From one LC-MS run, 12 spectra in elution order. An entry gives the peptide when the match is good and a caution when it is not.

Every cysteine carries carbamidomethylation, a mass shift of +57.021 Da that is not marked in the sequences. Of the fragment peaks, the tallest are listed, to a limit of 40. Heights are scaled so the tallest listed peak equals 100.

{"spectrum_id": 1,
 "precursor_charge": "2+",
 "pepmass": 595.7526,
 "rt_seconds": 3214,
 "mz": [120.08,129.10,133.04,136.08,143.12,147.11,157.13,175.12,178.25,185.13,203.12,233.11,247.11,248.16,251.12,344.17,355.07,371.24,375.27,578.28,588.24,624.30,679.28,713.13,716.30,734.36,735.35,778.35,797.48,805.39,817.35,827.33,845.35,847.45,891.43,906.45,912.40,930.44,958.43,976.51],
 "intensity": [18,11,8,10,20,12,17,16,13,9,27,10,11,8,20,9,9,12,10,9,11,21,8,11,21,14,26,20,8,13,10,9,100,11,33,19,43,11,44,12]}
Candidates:
  FMCQGGDFTK - 80%
  other - 20%
Fragment matches:
120.08: imm. F
129.10: y1-H2O
133.04: imm. C(cam)
147.11: y1
248.16: y2
251.12: a2
624.30: y6
912.40: y8

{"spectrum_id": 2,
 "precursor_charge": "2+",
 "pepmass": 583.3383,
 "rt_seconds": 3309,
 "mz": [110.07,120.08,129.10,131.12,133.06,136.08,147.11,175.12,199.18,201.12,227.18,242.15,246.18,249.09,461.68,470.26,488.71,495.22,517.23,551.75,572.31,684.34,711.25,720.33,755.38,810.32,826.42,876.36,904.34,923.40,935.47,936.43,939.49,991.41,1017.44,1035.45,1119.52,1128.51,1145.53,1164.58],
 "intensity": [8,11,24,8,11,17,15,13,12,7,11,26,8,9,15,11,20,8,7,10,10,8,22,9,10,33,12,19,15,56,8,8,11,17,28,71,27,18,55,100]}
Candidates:
  ILIAAHGN(deam)SLR - 75%
  other - 25%
Fragment matches:
110.07: imm. H
175.12: y1
199.18: a2
227.18: b2
470.26: y9++
684.34: y6
755.38: y7
826.42: y8
939.49: y9

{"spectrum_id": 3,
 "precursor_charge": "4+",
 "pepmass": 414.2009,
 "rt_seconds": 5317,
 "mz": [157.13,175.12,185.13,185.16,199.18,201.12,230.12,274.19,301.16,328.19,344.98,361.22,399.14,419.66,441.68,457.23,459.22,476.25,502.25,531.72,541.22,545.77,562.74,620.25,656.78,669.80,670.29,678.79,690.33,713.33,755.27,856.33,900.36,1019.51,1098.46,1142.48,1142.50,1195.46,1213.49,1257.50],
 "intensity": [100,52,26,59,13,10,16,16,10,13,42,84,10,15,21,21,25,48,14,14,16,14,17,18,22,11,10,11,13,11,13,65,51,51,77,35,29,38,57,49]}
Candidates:
  AILVDLEPGTMDSVR, carrying a calcium ion in place of two protons (+37.947 Da) at an undetermined site - 90%
Fragment matches:
157.13: a2
175.12: y1
185.13: b2
274.19: y2
328.19: int. LVD
361.22: y3
441.68: y8-H2O++
457.23: int. VDLE
562.74: y10-H2O++
620.25: y11-H2O++
670.29: y12-NH3++
678.79: y12++
900.36: y8
1142.48: y10
1257.50: y11

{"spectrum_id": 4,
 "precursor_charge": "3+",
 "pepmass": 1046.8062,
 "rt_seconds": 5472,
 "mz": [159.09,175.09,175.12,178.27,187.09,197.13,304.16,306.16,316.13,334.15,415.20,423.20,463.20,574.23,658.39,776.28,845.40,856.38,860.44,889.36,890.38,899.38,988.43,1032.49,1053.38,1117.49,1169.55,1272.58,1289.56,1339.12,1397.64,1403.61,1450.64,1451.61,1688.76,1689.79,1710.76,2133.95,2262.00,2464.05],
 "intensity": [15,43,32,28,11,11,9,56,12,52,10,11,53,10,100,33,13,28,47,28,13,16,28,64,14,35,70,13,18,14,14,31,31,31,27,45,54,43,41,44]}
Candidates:
  FWEVISDEHGIDPTGTYHGDSDLQLER and a sodium ion in place of a proton (+21.982 Da), position not fixed by the fragments - 40%
  other - 60%
Fragment matches:
159.09: imm. W
175.12: y1
304.16: y2
306.16: a2
316.13: int. WE
334.15: b2
423.20: int. HGID
463.20: b3
658.39: y5
860.44: y7
1032.49: y9
1169.55: y10
1450.64: b12
2262.00: y20
2464.05: y22

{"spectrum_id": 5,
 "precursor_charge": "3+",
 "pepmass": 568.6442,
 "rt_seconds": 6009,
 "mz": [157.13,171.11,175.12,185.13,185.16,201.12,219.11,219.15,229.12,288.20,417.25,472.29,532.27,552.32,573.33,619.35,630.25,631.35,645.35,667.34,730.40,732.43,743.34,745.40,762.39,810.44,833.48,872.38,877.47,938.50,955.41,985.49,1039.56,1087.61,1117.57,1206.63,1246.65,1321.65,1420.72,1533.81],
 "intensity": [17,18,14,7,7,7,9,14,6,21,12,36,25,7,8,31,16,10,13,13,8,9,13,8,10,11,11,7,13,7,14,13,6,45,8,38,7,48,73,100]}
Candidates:
  AVIVDLEPTVIDEIR, carrying a sodium ion in place of a proton (+21.982 Da) at an undetermined site - 90%
Fragment matches:
171.11: b2
175.12: y1
201.12: int. TV
229.12: int. DL
288.20: y2
417.25: y3
532.27: y4
645.35: y5
762.39: b7
1206.63: y10
1321.65: y11
1420.72: y12
1533.81: y13

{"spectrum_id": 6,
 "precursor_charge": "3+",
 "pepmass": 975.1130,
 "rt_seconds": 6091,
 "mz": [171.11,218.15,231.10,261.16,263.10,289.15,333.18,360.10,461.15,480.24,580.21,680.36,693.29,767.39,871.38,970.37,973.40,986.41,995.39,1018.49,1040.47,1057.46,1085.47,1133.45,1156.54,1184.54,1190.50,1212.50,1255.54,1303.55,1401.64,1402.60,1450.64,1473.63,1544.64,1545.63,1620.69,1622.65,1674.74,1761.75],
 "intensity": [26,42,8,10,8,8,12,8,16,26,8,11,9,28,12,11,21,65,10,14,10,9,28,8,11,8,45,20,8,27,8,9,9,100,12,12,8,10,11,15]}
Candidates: not identified

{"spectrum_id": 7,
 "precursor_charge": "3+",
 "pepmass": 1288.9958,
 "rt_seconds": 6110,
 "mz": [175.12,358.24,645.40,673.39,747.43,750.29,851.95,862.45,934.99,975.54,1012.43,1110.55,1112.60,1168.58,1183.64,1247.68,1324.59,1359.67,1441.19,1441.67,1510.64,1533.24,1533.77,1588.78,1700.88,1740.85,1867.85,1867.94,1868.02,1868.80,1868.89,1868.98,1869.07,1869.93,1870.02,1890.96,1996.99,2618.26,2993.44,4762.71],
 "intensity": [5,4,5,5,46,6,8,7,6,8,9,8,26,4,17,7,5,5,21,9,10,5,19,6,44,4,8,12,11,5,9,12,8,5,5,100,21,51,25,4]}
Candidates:
  KGSITSVQAIYVPADDLTDPAPATTFAHLDATTVLSR with a sodium ion in place of a proton (+21.982 Da) (unlocalised) - 40%
  other - 60%
Fragment matches:
175.12: y1
673.39: b7
747.43: y7
862.45: y8
934.99: y18++
975.54: y9
1110.55: y21++
1112.60: y10
1183.64: y11
1247.68: b12
1700.88: y16
1868.89: y36++
1868.98: y18
1996.99: b19
2618.26: y25
2993.44: y28

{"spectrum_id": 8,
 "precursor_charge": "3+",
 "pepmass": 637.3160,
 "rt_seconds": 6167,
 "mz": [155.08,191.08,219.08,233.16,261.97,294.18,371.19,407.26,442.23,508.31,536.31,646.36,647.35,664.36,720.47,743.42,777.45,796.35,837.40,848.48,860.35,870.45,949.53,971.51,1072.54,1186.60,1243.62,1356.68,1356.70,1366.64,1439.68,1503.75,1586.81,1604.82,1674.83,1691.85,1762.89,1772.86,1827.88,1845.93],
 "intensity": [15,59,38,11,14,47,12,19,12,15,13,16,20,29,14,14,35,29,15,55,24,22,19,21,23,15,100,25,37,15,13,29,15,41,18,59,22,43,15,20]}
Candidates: not identified

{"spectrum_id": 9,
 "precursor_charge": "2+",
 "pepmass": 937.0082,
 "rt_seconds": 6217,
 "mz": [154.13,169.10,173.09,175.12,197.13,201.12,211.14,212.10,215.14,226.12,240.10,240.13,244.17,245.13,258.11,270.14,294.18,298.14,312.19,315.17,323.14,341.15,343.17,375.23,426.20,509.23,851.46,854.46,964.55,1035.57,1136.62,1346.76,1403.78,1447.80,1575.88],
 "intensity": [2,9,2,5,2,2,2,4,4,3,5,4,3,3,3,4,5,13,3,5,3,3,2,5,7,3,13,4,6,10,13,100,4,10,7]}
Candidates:
  PAEQTPLTALYLAELSR - 99%
Modifications: none
Elemental formula: C84H137N21O27
Calculated monoisotopic mass: 1871.9993 Da
Precursor error: +1.4 ppm
Fragment matches:
169.10: b2
173.09: int. TA
175.12: y1
197.13: int. LT-H2O
201.12: int. LS
211.14: int. PL
215.14: int. LT
240.10: int. EQ-H2O
245.13: y2-NH3
258.11: int. EQ
270.14: a3
298.14: b3
375.23: y3
426.20: b4
509.23: b5-H2O
851.46: y7
964.55: y8
1035.57: y9
1136.62: y10
1346.76: y12
1447.80: y13
1575.88: y14

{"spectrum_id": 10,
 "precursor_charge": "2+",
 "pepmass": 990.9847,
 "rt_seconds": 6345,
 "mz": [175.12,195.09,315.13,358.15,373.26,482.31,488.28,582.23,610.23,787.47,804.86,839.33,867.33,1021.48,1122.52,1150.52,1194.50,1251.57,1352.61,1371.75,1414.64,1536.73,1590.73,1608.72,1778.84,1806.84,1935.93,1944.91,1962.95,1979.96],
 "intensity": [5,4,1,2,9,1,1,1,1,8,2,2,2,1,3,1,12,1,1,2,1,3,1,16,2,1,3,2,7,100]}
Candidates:
  GHYTEGAELVDSVLDVVR + a sodium ion in place of a proton (+21.982 Da) (site open) - 40%
  other - 60%
Fragment matches:
175.12: y1
195.09: b2
358.15: b3
373.26: y3
488.28: y4
582.23: a5
610.23: b5
787.47: y7
804.86: b15++
839.33: a8
867.33: b8
1194.50: b11
1371.75: y13
1590.73: b15-H2O
1608.72: b15
1806.84: b17

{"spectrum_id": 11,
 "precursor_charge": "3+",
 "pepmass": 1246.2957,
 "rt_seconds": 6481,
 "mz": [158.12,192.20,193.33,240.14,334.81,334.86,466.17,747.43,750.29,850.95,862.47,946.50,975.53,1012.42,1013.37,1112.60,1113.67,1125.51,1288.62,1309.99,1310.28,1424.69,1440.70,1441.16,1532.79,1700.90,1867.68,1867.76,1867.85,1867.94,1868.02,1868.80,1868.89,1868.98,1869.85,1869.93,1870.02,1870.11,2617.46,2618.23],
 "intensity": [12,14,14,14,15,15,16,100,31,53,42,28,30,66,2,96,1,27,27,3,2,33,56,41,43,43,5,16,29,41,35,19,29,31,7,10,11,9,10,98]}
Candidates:
  GSITSVQAIYVPADDLTDPAPATTFAHLDATTVLSR plus a sodium ion in place of a proton (+21.982 Da), site not determined - 40%
  other - 60%
Fragment matches:
240.14: b3-H2O
747.43: y7
850.95: y16++
862.47: y8
975.53: y9
1112.60: y10
1424.69: b14
1440.70: y27++
1532.79: y14
1700.90: y16
1868.89: b18
1868.98: y18
2618.23: y25

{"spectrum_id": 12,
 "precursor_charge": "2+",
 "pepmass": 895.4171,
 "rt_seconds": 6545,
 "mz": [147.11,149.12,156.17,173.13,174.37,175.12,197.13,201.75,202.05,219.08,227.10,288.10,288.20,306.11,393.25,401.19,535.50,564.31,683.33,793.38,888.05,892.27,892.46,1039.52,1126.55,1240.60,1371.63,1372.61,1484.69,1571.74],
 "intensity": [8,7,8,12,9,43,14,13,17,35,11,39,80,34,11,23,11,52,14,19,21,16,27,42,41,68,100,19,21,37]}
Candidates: unknown

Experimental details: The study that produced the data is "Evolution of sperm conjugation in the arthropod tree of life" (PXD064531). The sample: organism: Cuerna striata; material: spermatostyles (pooled from several males); extract: SDS-PAGE gel slice, in-gel tryptic digest; fraction: gel slice 3. For digestion, trypsin was used. Acquired on Orbitrap Fusion Lumos.